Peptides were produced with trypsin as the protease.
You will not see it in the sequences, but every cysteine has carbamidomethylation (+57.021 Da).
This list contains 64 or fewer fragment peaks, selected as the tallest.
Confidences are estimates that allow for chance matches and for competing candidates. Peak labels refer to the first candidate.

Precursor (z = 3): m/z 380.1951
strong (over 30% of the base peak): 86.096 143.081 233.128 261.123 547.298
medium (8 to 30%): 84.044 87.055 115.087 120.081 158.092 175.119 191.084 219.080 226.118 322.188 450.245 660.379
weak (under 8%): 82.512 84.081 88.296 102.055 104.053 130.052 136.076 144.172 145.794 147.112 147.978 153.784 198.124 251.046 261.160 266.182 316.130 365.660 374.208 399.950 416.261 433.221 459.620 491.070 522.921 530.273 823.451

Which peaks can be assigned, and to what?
{"y1 +R": 175.119, "y2 +F": 322.188, "y3 +Q": 450.245, "y4 +P": 547.298, "y5 +L": 660.379, "y6 +Y": 823.451, "b2 +SM": 219.080, "b3 +P": 316.130, "y1-NH3": 158.092, "y3-NH3": 433.221, "y4-NH3": 530.273, "a2": 191.084, "int PQ-CO": 198.124, "int PQ": 226.118, "int PY-CO": 233.128, "int PY": 261.123, "int PYL": 374.208, "immonium Q-NH3": 84.044, "immonium L/I": 86.096, "immonium M": 104.053, "immonium F": 120.081, "immonium Y": 136.076}

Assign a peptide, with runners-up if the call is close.
SMPYLPQFR [0.99]

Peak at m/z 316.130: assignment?
The ion b3 accounts for m/z 316.130: the first 3 residues (SMP), charge 1+.

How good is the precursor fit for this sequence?
The m/z calculates to 380.1953, so the error is -0.6 ppm.

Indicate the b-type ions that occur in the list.
b2 and b3.